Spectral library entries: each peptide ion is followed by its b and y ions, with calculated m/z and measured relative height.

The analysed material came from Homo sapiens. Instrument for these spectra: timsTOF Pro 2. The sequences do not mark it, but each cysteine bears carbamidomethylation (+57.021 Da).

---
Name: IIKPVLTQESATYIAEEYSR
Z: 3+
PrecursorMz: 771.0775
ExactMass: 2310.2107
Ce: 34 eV
mz_values: [262.151,332.741,355.270,377.672,425.214,434.214,447.295,511.816,515.746,551.392,554.257,555.332,566.269,641.374,664.476,683.299,709.825,722.906,754.337,765.523,779.448,867.421,893.582,978.981,1022.624,1025.541,1030.484,1043.029,1099.571,1109.656,1131.532,1180.694,1202.569,1281.741,1289.601,1418.643,1444.805]
intensity_values: [344,332,206,42,580,529,202,248,55,134,407,97,223,156,206,471,223,323,1000,214,42,235,84,164,46,88,231,181,92,50,252,193,105,42,181,113,71]
ion: ["y2","b6²⁺","b3","y6²⁺","y3","y7²⁺","b8²⁺","b9²⁺","y8²⁺","b5","y4","b10²⁺","y9²⁺","b12²⁺","b6","y5","y12²⁺","b13²⁺","y6","b7","b14²⁺","y7","b8","y17²⁺","b9","b18²⁺","y8","y18²⁺","y19²⁺","b10","y9","b11","y10","b12","y11","y12","b13"]

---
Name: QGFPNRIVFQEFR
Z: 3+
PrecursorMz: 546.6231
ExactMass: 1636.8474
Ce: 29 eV
mz_values: [322.187,333.156,451.230,544.251,547.809,579.289,594.320,604.830,653.357,726.357,726.891,755.402,825.425,912.505,938.509]
intensity_values: [316,506,139,506,266,583,266,304,1000,607,456,304,797,823,279]
ion: ["y2","b3","y3","b5","y8²⁺","y4","b10²⁺","y9²⁺","y10²⁺","y5","y11²⁺","y12²⁺","y6","b8","y7"]

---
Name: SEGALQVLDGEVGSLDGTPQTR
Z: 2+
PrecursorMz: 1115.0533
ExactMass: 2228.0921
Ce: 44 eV
mz_values: [276.167,345.140,458.225,501.278,586.283,659.347,685.352,774.374,887.458,913.463,974.490,1031.512,1130.580,1198.595,1255.616,1259.623,1316.644,1431.671,1455.733,1544.755,1643.823]
intensity_values: [537,373,149,373,149,851,373,672,507,1000,433,209,627,164,149,985,164,328,149,388,313]
ion: ["y2","b4","b5","y4","b6","y6","b7","y7","y8","b9","y9","y10","y11","b12","b13","y12","y13","y14","b15","y15","y16"]

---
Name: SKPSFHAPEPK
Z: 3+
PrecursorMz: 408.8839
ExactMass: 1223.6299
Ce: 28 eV
mz_values: [235.634,244.166,313.187,339.682,373.208,400.219,413.216,470.261,505.259,541.298,569.306,678.357,912.457]
intensity_values: [1000,188,402,853,221,287,82,82,402,377,353,295,385]
ion: ["y4²⁺","y2","b3","y6²⁺","y3","b4","y7²⁺","y4","y9²⁺","y5","y10²⁺","y6","y8"]

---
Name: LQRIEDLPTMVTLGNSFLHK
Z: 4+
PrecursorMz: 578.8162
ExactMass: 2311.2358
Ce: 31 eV
mz_values: [284.172,378.206,397.256,398.251,544.324,640.378,745.399,755.405,802.421,868.489,915.505,1016.552,1066.589]
intensity_values: [929,521,255,439,571,306,214,1000,510,357,449,469,612]
ion: ["y2","b6²⁺","y3","b3","y4","b5","y6","b6","y7","b7","y8","y9","b9"]

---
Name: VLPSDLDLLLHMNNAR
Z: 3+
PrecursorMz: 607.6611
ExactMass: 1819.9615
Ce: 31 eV
mz_values: [360.199,371.674,428.216,474.242,484.758,541.300,598.814,605.282,655.356,712.869,742.341,756.385,804.912,855.425,968.509,1081.594,1196.620,1424.731,1511.763]
intensity_values: [109,1000,707,109,120,587,261,772,109,283,467,641,424,652,359,413,130,120,228]
ion: ["y3","y6²⁺","y7²⁺","y4","y8²⁺","y9²⁺","y10²⁺","y5","y11²⁺","y12²⁺","y6","y13²⁺","y14²⁺","y7","y8","y9","y10","y12","y13"]

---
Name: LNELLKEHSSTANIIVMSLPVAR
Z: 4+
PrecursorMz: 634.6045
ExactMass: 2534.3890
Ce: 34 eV
mz_values: [345.224,357.177,442.277,470.261,555.361,583.345,626.830,642.379,642.393,662.349,719.370,773.434,775.912,872.502,985.586,1064.573,1323.690,1437.733]
intensity_values: [87,113,435,539,461,226,209,461,635,209,1000,304,200,235,87,191,304,96]
ion: ["y3","b3","y4","b4","y5","b5","b11²⁺","y12²⁺","y6","b12²⁺","b13²⁺","y7","b14²⁺","y8","y9","b9","b12","b13"]

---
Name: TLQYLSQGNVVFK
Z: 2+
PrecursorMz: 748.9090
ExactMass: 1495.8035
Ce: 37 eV
mz_values: [215.139,294.181,343.198,393.250,492.318,506.261,606.361,619.345,663.382,706.377,791.441,878.473,991.557,1104.568,1154.620,1203.637,1282.679]
intensity_values: [283,358,619,139,173,855,121,150,462,168,457,1000,780,64,630,116,191]
ion: ["b2","y2","b3","y3","y4","b4","y5","b5","y6","b6","y7","y8","y9","b10","y10","b11","y11"]

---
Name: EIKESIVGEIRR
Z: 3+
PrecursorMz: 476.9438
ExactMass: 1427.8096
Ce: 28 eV
mz_values: [421.764,444.304,465.280,529.801,573.347,593.849,630.368,729.437]
intensity_values: [392,527,662,338,622,1000,351,527]
ion: ["y7²⁺","y3","y8²⁺","y9²⁺","y4","y10²⁺","y5","y6"]

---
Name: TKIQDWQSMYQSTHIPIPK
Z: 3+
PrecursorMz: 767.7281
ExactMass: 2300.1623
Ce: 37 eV
mz_values: [244.166,343.234,446.766,450.732,454.302,471.293,494.248,510.795,567.386,586.320,641.300,657.847,701.363,704.445,705.330,765.393,805.493,858.432,867.899,892.525,924.441,1020.584,1029.509,1036.517,1118.530,1183.647,1281.593,1401.719]
intensity_values: [382,1000,191,773,545,227,827,191,91,100,100,218,364,600,373,436,327,100,282,200,373,282,391,509,109,91,245,91]
ion: ["y2","b3","y8²⁺","b7²⁺","y4","b4","b8²⁺","y9²⁺","y5","b5","b10²⁺","y11²⁺","y12²⁺","y6","b11²⁺","y13²⁺","y7","y14²⁺","b14²⁺","y8","b15²⁺","y9","b17²⁺","y17²⁺","b9","y10","b10","y12"]